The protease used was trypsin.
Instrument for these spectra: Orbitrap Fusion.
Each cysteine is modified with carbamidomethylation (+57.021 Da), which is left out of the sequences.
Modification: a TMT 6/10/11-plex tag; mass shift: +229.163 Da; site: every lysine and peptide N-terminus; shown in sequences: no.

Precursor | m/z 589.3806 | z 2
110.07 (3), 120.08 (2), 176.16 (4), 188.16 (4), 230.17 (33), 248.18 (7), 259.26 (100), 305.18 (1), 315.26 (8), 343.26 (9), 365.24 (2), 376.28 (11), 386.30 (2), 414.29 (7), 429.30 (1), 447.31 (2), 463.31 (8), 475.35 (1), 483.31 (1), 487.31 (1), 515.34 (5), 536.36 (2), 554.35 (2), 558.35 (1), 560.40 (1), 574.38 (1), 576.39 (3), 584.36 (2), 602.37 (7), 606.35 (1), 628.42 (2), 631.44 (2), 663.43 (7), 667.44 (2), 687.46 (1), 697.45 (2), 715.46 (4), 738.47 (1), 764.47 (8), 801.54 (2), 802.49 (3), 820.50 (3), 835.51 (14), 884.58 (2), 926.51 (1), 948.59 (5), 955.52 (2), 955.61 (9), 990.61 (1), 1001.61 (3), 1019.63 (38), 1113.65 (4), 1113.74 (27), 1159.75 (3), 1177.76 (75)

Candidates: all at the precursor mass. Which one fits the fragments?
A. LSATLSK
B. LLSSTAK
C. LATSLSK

The answer is LATSLSK, option C. Tally of matched b and y ions: 8 for A, 5 for B and 12 for C.

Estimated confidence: high
Marked peaks: y1 = 376.28, y2 = 463.31, y3 = 576.39, y4 = 663.43, y5 = 764.47, y6 = 835.51, b1 = 343.26, b2 = 414.29, b3 = 515.34, b4 = 602.37, b5 = 715.46, b6 = 802.49, b4-18 = 584.36, b5-18 = 697.45, a1 = 315.26, a2 = 386.30, a4 = 574.38, a5 = 687.46, parent = 1177.76, cleaved tag = 230.17